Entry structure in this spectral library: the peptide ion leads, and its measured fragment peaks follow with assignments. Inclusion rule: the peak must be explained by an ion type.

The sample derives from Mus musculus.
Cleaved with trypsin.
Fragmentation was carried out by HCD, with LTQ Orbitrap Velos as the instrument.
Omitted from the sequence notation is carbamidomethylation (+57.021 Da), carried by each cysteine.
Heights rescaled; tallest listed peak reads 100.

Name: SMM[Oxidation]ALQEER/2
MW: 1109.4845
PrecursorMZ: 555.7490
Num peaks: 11
84.045 14 imm. E-H2O
86.097 61 imm. L/I
112.088 24 imm. R-NH3
158.091 21 y1-NH3
175.119 100 y1
191.085 54 a2
219.080 26 b2
304.164 26 y2
561.265 26 y4
674.347 31 y5
745.385 43 y6
Reliability: firm